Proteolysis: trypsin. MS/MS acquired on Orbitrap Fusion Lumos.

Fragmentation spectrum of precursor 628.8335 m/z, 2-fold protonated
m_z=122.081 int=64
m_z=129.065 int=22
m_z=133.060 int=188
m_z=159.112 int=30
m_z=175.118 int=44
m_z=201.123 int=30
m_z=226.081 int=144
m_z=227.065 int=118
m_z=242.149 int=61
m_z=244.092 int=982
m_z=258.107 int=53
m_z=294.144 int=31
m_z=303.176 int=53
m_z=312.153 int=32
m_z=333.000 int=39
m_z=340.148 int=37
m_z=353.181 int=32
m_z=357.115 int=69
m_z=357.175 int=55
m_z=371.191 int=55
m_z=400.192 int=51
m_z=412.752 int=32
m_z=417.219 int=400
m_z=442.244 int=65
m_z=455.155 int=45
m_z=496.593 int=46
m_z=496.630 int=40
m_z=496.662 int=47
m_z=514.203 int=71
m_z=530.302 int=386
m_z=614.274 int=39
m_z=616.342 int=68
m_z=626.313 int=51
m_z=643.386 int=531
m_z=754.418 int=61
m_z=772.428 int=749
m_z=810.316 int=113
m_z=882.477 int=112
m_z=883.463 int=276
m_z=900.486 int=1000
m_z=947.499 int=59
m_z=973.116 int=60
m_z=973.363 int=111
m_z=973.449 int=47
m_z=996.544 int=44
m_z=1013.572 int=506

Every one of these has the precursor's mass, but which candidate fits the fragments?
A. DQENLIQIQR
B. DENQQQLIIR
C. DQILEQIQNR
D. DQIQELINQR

Chosen: D (DQIQELINQR). b and y ions matched in the spectrum: 4 for A, 1 for B, 7 for C and 11 for D.

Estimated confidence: almost certain
Assigned peaks: 175.118 = y1+; 303.176 = y2+; 417.219 = y3+; 530.302 = y4+; 643.386 = y5+; 772.428 = y6+; 900.486 = y7+; 1013.572 = y8+; 244.092 = b2+; 357.175 = b3+; 614.274 = b5+; 400.192 = y3-NH3+; 754.418 = y6-H2O+; 882.477 = y7-H2O+; 883.463 = y7-NH3+; 996.544 = y8-NH3+; 226.081 = b2-H2O+; 227.065 = b2-NH3+; 340.148 = b3-NH3+; 242.149 = int(QI); 258.107 = int(QE); 353.181 = int(IQE-H2O); 371.191 = int(IQE)